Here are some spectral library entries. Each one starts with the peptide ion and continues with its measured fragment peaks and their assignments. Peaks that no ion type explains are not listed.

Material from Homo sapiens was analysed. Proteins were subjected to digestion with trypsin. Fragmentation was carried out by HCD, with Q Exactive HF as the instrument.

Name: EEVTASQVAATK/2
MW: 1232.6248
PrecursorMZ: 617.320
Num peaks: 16
129.102 100 y1-H2O
147.113 14 y1
231.098 67 a2
241.082 40 b2-H2O
244.129 16 AAT internal
248.159 18 y2
259.093 91 b2
319.197 21 y3
340.150 15 b3-H2O
390.234 38 y4
441.199 20 b4-H2O
489.304 19 y5
704.395 63 y7
775.430 60 y8
876.480 80 y9
975.547 22 y10
Confidence: firm

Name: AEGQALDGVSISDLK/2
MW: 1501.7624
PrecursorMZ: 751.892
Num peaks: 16
129.102 100 y1-H2O
130.086 16 y1-NH3
147.113 22 y1
173.092 29 a2
201.087 49 b2
257.125 17 GQA internal
258.108 19 b3
260.197 17 y2
368.157 12 b4-H2O
386.166 12 b4
462.256 15 y4
662.371 22 y6
818.459 24 y8
933.490 41 y9
1046.578 39 y10
1117.611 28 y11
Confidence: firm

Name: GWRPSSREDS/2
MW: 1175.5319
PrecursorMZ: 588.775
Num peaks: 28
159.092 2 immonium W
203.067 6 y2-H2O
216.114 38 a2
221.077 7 y2
244.108 42 b2
245.077 4 ED internal
372.214 10 a3
382.199 3 b3-H2O
383.183 6 b3-NH3
400.210 48 b3
414.218 3 b7++
458.712 3 y8-NH3++
478.738 4 b8++
527.739 5 b9-NH3++
536.252 33 b9++
556.300 3 a5
579.766 10 prec-H2O++
584.292 4 b5
593.252 3 y5
671.326 5 b6
672.293 13 PSSRED internal
680.285 4 y6
759.329 11 y7-H2O
777.338 100 y7
810.402 12 b7-NH3
916.414 15 y8-NH3
939.446 11 b8-NH3
1054.466 4 b9-NH3
Confidence: firm